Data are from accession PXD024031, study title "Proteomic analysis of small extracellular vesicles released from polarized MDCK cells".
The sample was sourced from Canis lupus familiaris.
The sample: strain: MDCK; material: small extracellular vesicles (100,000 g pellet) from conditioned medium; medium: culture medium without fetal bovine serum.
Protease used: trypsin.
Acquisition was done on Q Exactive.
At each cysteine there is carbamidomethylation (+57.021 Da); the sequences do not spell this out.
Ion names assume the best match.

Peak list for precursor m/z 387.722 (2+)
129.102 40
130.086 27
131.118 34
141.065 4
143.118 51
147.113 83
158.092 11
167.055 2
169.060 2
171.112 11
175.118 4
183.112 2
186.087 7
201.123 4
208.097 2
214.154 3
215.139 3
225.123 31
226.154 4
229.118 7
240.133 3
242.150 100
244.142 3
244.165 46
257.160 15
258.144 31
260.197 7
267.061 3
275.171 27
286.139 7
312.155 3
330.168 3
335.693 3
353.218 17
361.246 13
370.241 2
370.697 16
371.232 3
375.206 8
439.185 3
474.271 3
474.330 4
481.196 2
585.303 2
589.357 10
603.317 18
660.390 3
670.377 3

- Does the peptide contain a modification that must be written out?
  Negative.

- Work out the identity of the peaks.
  y1	147.113
y2	260.197
y3	361.246
y4	474.330
y5	589.357
y6	660.390
b2	186.087
y1-H2O	129.102
y1-NH3	130.086
b2-NH3	169.060
a2	158.092
internal DIT-H2O	312.155
internal DIT	330.168

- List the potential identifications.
  NADITLK (high, 99%)

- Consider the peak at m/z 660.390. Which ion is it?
  mz=660.390; ion=y6; description=the last 6 residues (ADITLK), charge 1+

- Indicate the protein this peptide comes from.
  Integrin alpha-2 (ITGA2, A0A8C0S0G4), residues 670 to 676 (not unique: other genes encoding it, 1).

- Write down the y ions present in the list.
  y1, y2, y3, y4, y5 and y6.

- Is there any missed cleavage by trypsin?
  Zero.